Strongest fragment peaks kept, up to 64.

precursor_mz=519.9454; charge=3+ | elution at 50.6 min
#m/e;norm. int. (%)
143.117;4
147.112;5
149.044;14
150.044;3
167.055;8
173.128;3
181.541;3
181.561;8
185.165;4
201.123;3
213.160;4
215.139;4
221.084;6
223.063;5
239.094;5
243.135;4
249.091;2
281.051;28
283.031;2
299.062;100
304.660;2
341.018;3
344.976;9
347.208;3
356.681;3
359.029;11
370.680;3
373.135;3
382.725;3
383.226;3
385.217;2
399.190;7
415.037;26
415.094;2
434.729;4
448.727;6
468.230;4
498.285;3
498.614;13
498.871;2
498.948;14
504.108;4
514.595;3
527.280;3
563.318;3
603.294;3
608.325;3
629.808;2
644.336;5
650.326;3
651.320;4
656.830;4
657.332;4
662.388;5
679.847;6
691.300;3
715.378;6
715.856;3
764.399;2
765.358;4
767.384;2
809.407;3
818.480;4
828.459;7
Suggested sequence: RIDAM[Oxidation]HGVVGPYVK [90%]
Modified residues: oxidation on M5 | Share of listed intensity explained: 17% | Bond coverage: 8 of 13 | Organism: Mus musculus | Specificity: one end was not made by the enzyme | Residues whose order the peaks leave open: R1-D3, A4-M5, G10-Y12
Assigned peaks:
147.11 y1
563.32 y5
662.39 y6
818.48 y8
385.22 b3
603.29 b5
370.68 b6++
399.19 b7++
448.73 b8++
656.83 b12++
498.61 p-CH4SO+++
498.95 p-CH4SO+++ isotope
657.33 b12++ isotope

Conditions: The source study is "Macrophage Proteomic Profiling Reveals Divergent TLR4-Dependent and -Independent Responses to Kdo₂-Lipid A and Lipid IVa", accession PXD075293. Biological source: Mus musculus. Sample conditions: strain: immortalized bone-marrow-derived macrophages (iBMDM); material: cells; genotype: wild type; treatment: Pam3CSK4 priming then transfected Kdo2-lipid A (double stimulation); time: 6 h priming then 24 h transfection. Peptides were generated by digestion with trypsin. MS instrument: LTQ Orbitrap Elite | fragmentation: HCD.